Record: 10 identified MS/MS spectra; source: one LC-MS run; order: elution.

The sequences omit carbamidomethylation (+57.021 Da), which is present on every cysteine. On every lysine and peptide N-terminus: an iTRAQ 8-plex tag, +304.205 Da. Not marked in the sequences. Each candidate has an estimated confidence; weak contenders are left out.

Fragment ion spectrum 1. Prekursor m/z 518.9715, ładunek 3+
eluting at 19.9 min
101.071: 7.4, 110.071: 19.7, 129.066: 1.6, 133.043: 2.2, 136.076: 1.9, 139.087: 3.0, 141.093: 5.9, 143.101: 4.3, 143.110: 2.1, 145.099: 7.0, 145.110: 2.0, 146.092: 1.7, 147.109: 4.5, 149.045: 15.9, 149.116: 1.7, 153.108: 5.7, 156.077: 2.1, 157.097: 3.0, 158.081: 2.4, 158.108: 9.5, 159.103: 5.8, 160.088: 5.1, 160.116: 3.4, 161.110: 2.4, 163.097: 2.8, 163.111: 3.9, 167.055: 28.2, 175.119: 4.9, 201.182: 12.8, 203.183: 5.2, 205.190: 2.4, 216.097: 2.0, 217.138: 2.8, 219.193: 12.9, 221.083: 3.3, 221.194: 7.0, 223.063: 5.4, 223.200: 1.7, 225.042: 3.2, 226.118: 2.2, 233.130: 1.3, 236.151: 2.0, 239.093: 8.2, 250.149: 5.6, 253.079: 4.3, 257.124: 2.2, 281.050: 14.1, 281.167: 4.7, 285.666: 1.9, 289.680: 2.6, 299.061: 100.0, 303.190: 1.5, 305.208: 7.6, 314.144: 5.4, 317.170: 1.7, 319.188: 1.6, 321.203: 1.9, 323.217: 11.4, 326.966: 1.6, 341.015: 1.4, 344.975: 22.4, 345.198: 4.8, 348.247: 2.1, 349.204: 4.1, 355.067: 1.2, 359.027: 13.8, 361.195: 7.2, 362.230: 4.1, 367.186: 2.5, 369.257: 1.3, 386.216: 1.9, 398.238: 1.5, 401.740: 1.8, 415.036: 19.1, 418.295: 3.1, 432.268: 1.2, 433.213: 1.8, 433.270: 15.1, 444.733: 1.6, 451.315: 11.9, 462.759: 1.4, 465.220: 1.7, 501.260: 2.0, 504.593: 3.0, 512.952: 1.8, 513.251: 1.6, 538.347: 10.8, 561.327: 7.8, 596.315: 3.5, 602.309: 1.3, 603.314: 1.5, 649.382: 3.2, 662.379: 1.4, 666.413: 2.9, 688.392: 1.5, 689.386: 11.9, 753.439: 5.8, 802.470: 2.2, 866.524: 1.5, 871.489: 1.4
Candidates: {"QQQLSQSK": "90%"}
Precursor error: -3.9 ppm
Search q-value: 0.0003
Organism: Penaeus vannamei
Precursor neutral mass: 1553.893 Da
Fragment annotation: b1 at 433.270, b3 at 689.386, y1 at 451.315, y2 at 538.347, b2 at 561.327, immonium Q at 101.071, y4 at 753.439, y3-NH3 at 649.382, y3 at 666.413, b4 at 802.470, y5 at 866.524, b5-H2O at 871.489

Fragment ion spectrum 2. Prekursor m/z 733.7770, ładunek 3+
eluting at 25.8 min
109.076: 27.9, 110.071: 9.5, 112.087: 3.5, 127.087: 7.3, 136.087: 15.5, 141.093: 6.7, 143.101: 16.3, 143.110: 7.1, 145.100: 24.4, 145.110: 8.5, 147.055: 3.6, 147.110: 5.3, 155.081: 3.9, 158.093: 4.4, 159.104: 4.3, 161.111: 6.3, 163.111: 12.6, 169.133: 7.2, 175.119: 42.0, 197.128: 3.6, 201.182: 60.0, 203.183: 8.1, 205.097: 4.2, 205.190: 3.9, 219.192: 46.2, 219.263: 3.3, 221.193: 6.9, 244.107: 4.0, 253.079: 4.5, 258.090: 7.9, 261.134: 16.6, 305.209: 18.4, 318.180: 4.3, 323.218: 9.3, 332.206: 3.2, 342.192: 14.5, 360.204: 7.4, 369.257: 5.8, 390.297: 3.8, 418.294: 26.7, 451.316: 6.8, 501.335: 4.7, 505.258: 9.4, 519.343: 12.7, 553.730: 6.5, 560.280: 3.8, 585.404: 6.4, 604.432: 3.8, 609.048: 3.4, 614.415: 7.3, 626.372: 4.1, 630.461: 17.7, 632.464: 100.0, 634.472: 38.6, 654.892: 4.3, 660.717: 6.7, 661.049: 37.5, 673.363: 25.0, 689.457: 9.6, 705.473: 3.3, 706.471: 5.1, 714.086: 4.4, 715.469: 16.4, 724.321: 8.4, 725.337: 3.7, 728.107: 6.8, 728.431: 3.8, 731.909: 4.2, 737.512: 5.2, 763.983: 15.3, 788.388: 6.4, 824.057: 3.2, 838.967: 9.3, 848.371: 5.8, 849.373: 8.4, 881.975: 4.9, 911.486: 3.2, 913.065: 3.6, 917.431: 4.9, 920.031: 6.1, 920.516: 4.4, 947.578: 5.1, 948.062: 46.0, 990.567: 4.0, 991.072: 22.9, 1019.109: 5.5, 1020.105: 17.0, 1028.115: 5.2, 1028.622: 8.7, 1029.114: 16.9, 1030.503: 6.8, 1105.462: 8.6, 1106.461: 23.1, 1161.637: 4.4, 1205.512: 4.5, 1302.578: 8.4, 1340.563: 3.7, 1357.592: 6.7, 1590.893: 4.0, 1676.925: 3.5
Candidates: {"KKLEDINAAER": "90%"}
Precursor error: -2.7 ppm
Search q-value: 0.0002
Precursor neutral mass: 2198.309 Da
Fragment annotation: y1 at 175.119, y6 at 673.363, cleaved tag at 305.209, b5(2+) at 763.983, y9 at 1030.503, prec-NH3(3+) at 728.107, b2(2+) at 585.404, y7 at 788.388, b1(2+) at 369.257, b1 at 737.512, b4(2+) at 706.471, y8 at 917.431, y1-NH3 at 158.093, y10(2+) at 731.909, y5 at 560.280, b8(2+) at 913.065, immonium R-NH3 at 112.087

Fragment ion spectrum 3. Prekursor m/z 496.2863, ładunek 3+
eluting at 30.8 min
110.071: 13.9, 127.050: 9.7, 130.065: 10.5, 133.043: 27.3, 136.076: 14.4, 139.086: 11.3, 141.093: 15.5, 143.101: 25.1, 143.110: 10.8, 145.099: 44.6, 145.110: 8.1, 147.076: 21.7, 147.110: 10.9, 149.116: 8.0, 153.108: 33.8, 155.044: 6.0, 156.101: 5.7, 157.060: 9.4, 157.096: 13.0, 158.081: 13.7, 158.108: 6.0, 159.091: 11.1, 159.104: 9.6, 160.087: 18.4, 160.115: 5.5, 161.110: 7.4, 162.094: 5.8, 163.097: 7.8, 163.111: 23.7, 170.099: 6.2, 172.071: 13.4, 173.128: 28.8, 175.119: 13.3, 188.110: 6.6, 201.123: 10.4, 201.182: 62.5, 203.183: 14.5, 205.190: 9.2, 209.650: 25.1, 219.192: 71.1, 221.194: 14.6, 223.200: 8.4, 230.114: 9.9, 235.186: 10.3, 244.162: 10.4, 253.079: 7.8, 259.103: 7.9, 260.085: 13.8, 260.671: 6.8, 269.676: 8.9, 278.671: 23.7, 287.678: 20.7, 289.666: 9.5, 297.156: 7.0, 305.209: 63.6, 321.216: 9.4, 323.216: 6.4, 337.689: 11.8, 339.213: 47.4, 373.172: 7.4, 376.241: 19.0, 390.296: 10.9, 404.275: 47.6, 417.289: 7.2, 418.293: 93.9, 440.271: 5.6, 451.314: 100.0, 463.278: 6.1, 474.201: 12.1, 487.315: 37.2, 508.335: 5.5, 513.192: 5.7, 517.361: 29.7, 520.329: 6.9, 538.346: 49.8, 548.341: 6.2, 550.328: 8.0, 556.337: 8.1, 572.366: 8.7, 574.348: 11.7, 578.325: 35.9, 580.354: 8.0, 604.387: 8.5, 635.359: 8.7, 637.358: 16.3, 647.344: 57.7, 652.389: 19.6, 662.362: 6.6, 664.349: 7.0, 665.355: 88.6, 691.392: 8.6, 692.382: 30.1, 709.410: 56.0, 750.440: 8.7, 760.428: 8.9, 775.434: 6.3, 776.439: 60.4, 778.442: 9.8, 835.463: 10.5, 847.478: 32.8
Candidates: {"LCSIGNSK": "99%"}
Precursor error: -4.3 ppm
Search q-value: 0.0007
Precursor neutral mass: 1485.837 Da
Fragment annotation: y1 at 451.314, b1 at 418.293, b3 at 665.355, cleaved tag at 305.209, b3-H2O at 647.344, y4 at 709.410, y2 at 538.346, b2 at 578.325, y4-NH3 at 692.382, immonium C(cam) at 133.043, y3 at 652.389, a3 at 637.358, a1 at 390.296, b5 at 835.463, b4 at 778.442, y2(2+) at 269.676, b4-H2O at 760.428, a4 at 750.440, y3-NH3 at 635.359, y4-H2O at 691.392, a2 at 550.328, internal GNS at 259.103, y2-H2O at 520.329, y2-H2O(2+) at 260.671

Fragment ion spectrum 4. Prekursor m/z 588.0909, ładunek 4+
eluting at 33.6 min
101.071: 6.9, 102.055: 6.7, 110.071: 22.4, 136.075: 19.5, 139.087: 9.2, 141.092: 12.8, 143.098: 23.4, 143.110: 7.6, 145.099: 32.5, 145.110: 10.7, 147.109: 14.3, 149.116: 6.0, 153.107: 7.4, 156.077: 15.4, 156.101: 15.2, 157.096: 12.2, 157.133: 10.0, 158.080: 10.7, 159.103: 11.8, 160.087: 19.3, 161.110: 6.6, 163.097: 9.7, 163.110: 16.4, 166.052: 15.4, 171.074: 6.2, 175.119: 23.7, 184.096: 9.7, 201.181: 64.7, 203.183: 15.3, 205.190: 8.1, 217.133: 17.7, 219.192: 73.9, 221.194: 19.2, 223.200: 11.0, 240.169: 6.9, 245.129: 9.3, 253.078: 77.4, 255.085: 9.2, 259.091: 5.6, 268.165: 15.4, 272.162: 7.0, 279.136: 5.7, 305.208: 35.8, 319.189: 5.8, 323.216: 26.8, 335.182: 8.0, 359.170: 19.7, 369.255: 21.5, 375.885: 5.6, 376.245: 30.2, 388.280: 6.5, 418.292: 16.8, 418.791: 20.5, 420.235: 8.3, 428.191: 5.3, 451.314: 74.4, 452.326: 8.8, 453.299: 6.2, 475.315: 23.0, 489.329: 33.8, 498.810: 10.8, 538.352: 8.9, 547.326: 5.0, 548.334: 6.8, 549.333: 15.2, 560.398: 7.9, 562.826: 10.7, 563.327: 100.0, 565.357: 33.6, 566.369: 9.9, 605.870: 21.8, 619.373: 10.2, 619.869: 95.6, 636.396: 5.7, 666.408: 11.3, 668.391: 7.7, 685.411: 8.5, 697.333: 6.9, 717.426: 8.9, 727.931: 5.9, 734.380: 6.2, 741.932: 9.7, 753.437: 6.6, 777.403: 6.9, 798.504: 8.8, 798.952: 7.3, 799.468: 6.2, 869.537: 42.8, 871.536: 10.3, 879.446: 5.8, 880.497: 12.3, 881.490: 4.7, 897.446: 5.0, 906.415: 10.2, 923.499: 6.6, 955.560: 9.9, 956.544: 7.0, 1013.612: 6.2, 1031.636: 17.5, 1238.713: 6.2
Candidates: {"KVCEIPFNSTNK": "99%"}
Precursor error: +2.3 ppm
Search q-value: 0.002
Precursor neutral mass: 2348.334 Da
Fragment annotation: b4(2+) at 563.327, b5(2+) at 619.869, y1 at 451.314, cleaved tag at 305.208, y2 at 565.357, b1(2+) at 369.255, b2(2+) at 418.791, internal PFN at 359.170, y3 at 666.408, b3(2+) at 498.810, b7(2+) at 741.932, b6(2+) at 668.391, b8(2+) at 798.952, y2-NH3 at 548.334, immonium E at 102.055, y4 at 753.437

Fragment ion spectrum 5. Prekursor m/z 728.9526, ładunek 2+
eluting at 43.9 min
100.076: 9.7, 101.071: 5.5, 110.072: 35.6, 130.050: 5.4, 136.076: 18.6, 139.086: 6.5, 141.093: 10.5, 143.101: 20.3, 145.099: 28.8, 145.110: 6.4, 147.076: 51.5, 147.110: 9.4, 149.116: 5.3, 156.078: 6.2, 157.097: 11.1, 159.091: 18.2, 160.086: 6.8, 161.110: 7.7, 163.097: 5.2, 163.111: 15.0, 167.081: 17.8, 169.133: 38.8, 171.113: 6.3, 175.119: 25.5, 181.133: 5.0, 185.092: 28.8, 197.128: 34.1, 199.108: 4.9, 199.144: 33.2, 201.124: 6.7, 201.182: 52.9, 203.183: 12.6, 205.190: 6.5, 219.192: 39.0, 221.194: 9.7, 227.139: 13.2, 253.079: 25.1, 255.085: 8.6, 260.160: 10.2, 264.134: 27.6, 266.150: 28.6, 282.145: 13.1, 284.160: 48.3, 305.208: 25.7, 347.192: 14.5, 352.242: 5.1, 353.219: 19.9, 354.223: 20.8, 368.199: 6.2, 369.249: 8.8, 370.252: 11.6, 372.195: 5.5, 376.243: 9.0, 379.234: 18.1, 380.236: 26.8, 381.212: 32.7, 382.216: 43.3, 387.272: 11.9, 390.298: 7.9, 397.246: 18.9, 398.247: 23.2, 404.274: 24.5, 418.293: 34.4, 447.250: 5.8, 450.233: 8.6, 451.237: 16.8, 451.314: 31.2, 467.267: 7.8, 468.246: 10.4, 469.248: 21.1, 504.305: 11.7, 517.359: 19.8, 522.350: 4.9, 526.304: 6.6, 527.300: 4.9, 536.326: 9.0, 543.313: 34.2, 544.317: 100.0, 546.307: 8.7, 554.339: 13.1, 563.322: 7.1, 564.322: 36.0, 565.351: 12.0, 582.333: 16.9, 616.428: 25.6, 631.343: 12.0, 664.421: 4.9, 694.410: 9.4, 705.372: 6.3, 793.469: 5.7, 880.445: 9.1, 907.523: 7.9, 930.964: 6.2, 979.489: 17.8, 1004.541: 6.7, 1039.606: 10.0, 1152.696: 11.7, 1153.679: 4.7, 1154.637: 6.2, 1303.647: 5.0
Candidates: {"IFEVNVK": "90%"}
Precursor error: -0.3 ppm
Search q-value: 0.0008
Organism: Penaeus vannamei
Precursor neutral mass: 1455.891 Da
Fragment annotation: b1 at 418.293, y1 at 451.314, cleaved tag at 305.208, b2 at 565.351, y6 at 1039.606, b3 at 694.410, a1 at 390.298, b5 at 907.523, b4 at 793.469, y3 at 664.421

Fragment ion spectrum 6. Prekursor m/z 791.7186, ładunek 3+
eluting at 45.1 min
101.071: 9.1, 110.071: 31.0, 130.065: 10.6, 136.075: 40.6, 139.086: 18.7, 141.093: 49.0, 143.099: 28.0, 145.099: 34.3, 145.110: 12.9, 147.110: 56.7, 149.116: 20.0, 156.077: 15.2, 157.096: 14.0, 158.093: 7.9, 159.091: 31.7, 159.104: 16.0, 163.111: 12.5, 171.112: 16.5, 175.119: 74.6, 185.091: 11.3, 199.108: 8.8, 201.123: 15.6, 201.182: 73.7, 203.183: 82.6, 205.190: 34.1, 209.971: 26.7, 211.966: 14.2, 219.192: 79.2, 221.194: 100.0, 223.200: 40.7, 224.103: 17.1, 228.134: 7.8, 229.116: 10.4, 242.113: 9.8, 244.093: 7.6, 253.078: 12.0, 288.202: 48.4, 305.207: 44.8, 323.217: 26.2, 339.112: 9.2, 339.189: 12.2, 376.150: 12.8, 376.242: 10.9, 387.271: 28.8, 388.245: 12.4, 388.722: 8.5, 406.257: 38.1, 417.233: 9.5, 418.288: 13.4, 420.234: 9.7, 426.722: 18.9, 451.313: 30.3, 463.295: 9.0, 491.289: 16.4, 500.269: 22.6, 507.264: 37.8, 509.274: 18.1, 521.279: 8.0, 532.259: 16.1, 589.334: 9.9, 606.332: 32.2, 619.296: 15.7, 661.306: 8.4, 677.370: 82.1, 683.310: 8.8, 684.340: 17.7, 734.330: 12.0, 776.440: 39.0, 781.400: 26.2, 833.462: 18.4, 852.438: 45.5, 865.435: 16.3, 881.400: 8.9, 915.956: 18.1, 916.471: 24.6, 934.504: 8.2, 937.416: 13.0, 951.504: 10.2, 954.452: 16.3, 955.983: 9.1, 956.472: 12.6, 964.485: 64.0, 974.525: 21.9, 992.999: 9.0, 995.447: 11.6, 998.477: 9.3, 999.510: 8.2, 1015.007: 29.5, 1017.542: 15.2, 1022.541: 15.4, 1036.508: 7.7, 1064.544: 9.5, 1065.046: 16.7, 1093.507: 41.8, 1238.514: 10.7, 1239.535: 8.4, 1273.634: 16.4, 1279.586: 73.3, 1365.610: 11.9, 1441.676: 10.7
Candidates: {"TPYDAVALNENFDESDIR": "99%"}
Precursor error: -4.2 ppm
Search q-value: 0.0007
Organism: Penaeus vannamei
Precursor neutral mass: 2372.134 Da
Fragment annotation: y1 at 175.119, y2 at 288.202, b5 at 852.438, immonium Y at 136.075, b1 at 406.257, b4 at 781.400, y5 at 619.296, b7 at 1022.541, y6 at 734.330, y8 at 995.447, y10 at 1238.514, b6 at 951.504, y7 at 881.400, y1-NH3 at 158.093

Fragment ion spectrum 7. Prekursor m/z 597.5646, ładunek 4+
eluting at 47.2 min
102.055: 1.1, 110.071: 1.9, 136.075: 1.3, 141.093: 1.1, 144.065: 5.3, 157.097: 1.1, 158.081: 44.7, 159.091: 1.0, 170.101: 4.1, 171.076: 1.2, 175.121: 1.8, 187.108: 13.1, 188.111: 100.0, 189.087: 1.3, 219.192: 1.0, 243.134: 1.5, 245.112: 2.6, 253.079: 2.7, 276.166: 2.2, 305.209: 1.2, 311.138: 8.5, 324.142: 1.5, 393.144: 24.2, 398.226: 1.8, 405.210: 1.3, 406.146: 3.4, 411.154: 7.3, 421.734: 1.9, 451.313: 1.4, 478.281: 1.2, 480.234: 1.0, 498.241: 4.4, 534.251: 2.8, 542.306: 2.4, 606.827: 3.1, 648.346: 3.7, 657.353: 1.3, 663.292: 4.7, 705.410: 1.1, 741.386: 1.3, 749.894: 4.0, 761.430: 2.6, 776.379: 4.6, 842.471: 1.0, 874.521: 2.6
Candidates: {"SLEAHLQETQGLLEEETR": "90%"}
Precursor error: +0.4 ppm
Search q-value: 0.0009
Organism: Penaeus vannamei
Precursor neutral mass: 2386.229 Da
Fragment annotation: y5 at 663.292, y6 at 776.379, b11(2+) at 749.894, b9-H2O(2+) at 648.346, b8(2+) at 606.827, y4 at 534.251, b7(2+) at 542.306, y2 at 276.166, b5(2+) at 421.734, immonium H at 110.071, y1 at 175.121, b9(2+) at 657.353, b11-NH3(2+) at 741.386, y3 at 405.210, b6(2+) at 478.281, immonium E at 102.055, b4 at 705.410, b5 at 842.471

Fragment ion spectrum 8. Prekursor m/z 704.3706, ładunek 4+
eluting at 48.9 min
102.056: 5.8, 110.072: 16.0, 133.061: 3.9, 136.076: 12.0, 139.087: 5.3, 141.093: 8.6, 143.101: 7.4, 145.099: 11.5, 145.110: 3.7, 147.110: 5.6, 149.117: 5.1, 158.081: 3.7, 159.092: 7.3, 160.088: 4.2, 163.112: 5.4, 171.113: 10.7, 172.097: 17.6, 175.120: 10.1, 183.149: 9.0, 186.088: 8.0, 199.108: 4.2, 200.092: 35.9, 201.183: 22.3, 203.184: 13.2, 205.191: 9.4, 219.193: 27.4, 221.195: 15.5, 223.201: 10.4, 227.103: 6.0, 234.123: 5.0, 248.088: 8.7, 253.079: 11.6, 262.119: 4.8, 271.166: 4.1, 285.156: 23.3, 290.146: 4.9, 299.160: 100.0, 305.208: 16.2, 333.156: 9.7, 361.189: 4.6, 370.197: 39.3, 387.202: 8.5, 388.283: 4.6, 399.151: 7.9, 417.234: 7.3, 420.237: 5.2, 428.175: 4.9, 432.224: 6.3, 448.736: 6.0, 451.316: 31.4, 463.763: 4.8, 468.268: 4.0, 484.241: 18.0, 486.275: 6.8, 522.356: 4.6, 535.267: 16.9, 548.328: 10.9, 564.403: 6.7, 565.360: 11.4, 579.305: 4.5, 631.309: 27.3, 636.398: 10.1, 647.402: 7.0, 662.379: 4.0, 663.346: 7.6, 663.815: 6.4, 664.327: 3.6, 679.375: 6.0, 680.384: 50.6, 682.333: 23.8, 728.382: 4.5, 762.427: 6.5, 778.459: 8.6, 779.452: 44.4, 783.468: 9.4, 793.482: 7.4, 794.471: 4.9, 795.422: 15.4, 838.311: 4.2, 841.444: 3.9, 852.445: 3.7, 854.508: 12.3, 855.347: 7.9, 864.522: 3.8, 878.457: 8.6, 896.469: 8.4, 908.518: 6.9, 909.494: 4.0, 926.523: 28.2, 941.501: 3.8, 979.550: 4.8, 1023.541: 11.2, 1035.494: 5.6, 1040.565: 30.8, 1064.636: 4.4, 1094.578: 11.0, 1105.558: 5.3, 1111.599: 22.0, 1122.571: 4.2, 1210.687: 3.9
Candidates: {"DDFLTPEGDVENNPIAFANK": "90%"}
Precursor error: +7.1 ppm
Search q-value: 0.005
Organism: Penaeus vannamei
Precursor neutral mass: 2813.453 Da
Fragment annotation: y1 at 451.316, b3 at 682.333, b2 at 535.267, b4 at 795.422, y5 at 854.508, y2 at 565.360, y2-NH3 at 548.328, y3 at 636.398, y4 at 783.468, b5-H2O at 878.457, b5 at 896.469, immonium E at 102.056, b1 at 420.237, y7 at 1064.636, b7 at 1122.571, b3-H2O at 664.327

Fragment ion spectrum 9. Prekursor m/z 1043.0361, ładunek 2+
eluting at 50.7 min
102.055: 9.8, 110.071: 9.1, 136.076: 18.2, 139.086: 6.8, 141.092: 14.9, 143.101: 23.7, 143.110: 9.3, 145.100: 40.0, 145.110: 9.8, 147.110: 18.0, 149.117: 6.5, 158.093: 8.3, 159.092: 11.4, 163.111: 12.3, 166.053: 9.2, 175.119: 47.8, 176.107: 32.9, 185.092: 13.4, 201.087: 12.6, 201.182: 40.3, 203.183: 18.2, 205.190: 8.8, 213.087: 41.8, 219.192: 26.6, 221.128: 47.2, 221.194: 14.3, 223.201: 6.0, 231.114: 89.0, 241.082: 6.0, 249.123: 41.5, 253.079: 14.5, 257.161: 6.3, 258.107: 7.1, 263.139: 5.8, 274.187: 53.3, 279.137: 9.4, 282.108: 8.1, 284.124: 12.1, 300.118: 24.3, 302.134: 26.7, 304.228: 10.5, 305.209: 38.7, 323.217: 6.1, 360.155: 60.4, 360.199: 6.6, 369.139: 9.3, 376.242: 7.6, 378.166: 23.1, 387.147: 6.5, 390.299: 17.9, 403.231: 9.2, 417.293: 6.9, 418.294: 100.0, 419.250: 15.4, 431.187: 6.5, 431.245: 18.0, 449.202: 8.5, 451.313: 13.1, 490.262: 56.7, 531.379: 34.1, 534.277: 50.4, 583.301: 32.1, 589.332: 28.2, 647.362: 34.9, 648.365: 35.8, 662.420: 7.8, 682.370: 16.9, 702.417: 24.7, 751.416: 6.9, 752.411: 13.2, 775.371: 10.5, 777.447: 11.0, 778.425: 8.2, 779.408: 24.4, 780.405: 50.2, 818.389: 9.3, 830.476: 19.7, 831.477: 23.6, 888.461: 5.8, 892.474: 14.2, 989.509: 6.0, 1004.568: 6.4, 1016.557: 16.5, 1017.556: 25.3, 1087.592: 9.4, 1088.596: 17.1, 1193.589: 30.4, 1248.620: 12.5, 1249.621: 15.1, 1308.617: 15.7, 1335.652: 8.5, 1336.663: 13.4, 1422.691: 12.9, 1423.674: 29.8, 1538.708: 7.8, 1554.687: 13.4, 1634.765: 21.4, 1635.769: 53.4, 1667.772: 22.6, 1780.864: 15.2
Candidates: {"ILMDDGFTLSQEAGAGR": "99%"}
Precursor error: +2.9 ppm
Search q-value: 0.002
Organism: Penaeus vannamei
Precursor neutral mass: 2084.058 Da
Fragment annotation: b1 at 418.294, y1 at 175.119, b2 at 531.379, y12 at 1193.589, y16 at 1667.772, a1 at 390.299, y13 at 1308.617, b5 at 892.474, y15 at 1554.687, b4 at 777.447, y8 at 775.371, immonium E at 102.055, y1-NH3 at 158.093, b3 at 662.420, y4 at 360.199, y10 at 989.509, y9 at 888.461

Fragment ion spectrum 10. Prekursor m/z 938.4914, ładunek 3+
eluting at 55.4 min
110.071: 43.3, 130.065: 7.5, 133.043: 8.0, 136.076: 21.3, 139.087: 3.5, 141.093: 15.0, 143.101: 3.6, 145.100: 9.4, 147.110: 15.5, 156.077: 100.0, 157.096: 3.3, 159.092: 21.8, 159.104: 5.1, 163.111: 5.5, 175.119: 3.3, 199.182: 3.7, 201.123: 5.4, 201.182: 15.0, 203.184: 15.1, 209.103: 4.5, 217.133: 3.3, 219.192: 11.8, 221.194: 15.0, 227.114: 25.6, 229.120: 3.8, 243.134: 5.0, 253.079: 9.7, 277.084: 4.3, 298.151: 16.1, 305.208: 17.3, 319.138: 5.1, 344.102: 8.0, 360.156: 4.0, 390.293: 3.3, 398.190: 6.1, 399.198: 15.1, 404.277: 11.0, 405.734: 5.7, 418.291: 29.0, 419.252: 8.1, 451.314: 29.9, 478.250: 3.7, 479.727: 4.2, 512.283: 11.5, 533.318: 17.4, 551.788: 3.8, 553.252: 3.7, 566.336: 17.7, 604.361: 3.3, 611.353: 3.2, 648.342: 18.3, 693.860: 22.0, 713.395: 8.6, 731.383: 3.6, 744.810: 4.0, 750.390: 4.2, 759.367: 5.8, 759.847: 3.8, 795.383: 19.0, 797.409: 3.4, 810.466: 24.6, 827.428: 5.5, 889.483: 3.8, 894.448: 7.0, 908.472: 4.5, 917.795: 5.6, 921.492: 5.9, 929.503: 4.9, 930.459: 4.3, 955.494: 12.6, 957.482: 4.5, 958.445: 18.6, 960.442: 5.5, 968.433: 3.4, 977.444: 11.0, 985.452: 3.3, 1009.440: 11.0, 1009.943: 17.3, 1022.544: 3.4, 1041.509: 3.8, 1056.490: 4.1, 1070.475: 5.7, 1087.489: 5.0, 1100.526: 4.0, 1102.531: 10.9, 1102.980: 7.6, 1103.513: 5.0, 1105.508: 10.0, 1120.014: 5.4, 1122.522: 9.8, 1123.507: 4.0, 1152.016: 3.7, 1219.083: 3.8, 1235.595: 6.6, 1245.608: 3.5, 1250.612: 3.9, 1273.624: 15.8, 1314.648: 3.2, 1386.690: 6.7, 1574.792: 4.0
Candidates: {"NFFNQFGNIIEVEM[Oxidation]PFDK": "90%"}
Precursor error: +6.0 ppm
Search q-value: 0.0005
Organism: Penaeus vannamei
Precursor neutral mass: 2812.452 Da
Fragment annotation: y1 at 451.314, y4 at 810.466, y2 at 566.336, cleaved tag at 305.208, b8 at 1273.624, b5 at 955.494, b6 at 1102.531, b3 at 713.395, b1 at 419.252, b9 at 1386.690, y4(2+) at 405.734, b4 at 827.428, y5 at 957.482, y6-CH4SO at 1022.544, y8 at 1314.648

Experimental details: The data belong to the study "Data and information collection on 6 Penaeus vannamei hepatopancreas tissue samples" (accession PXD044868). The sample was obtained from Penaeus vannamei. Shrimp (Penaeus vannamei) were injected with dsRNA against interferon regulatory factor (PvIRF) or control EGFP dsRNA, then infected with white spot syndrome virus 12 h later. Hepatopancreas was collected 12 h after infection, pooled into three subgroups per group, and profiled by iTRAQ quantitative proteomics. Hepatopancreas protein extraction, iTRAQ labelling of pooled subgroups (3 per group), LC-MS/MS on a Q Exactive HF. Experimental condition: material: hepatopancreas; treatment: white spot syndrome virus infection; time: 12 h post infection. The enzyme used for digestion was trypsin. Mass spectrometer: Q Exactive HF.